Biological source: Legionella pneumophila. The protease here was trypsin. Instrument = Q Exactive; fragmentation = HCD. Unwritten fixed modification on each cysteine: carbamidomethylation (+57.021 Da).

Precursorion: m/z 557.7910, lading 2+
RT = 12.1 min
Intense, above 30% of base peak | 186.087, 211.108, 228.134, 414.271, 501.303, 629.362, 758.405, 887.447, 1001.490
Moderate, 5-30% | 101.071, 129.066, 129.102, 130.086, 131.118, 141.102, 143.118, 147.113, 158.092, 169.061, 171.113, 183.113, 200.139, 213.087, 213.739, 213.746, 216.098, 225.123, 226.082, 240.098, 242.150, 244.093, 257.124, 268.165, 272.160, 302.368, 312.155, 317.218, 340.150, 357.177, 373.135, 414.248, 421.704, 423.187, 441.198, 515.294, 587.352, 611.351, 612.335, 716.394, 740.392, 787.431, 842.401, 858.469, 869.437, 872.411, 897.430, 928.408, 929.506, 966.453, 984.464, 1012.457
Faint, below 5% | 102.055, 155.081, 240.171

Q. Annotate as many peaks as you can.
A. 101.071 (Imm-Q) | 102.055 (Imm-E) | 129.102 (y1-H2O+) | 130.086 (y1-NH3+) | 143.118 (int(GI-CO)) | 147.113 (y1+) | 155.081 (int(PG)) | 171.113 (int(GI)) | 200.139 (a2+) | 211.108 (b2-NH3+) | 216.098 (int(QS)) | 226.082 (int(NE-H2O)) | 228.134 (b2+) | 242.150 (y5-H2O++) | 244.093 (int(NE)) | 268.165 (int(PGI)) | 317.218 (y3+) | 340.150 (b3-NH3+) | 357.177 (b3+) | 373.135 (int(NEE)) | 414.271 (y4+) | 501.303 (y5+) | 611.351 (y6-H2O+) | 612.335 (y6-NH3+) | 629.362 (y6+) | 740.392 (y7-H2O+) | 758.405 (y7+) | 869.437 (y8-H2O+) | 887.447 (y8+) | 984.464 (y9-NH3+) | 1001.490 (y9+)

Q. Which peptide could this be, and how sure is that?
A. INEEQSPGIK
Probability correct: 99%

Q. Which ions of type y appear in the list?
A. y1, y3, y4, y5, y6, y7, y8 and y9.

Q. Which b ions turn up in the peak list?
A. b2 and b3.